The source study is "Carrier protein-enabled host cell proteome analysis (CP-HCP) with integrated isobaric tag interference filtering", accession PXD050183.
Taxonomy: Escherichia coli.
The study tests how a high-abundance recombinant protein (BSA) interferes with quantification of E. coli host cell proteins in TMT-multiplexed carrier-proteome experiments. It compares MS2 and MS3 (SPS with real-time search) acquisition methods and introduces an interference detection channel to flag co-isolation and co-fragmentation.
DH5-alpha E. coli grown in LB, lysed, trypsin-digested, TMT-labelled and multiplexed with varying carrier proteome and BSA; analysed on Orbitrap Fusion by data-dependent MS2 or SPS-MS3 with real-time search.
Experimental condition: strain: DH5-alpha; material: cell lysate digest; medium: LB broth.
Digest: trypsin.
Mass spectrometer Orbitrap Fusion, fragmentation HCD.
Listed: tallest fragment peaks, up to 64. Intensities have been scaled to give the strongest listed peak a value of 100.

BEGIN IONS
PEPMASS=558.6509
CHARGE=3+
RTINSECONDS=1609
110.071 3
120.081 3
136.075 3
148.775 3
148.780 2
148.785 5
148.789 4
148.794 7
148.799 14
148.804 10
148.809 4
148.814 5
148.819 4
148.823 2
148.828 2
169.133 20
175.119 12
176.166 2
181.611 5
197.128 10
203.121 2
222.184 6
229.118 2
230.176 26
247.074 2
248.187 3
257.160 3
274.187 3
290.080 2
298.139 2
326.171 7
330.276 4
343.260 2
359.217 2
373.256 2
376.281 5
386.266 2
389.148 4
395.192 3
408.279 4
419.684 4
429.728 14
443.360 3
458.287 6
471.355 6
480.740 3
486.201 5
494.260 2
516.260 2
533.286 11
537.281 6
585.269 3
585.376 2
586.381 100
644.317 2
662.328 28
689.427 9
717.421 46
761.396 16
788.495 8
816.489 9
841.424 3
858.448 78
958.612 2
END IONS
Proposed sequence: K(tmt)LDMVPVEC(cam)VVR
Probability correct: 0.98
Modifications: a TMT 6/10/11-plex tag on K1 and carbamidomethylation on C9; Elemental formula: C70[13C]4H129N18[15N]O20S2; Theoretical neutral mass: 1672.9207 Da; Precursor error: +6.1 ppm; Share of listed intensity explained: 68%; Cleavages seen: 9 of 11; Protein match: Phosphoribosylaminoimidazole-succinocarboxamide synthase (purC, P0A7D9); Location: 83-94; Taxon: Escherichia coli; Order taken from the database: K1-D3
Fragment ions:
169.13 internal-VP-CO
175.12 y1+
197.13 internal-VP
229.12 internal-LD
247.07 internal-DM
257.16 y2-NH3+
274.19 y2+
290.08 internal-EC(cam)
326.17 internal-PVE
373.26 y3+
389.15 internal-VEC(cam)
429.73 y7++
486.20 internal-PVEC(cam)
516.26 y4-NH3+
533.29 y4+
585.27 internal-PVEC(cam)V
586.38 b3+
644.32 y5-H2O+
662.33 y5+
717.42 b4+
761.40 y6+
788.50 a5+
816.49 b5+
841.42 y7-NH3+
858.45 y7+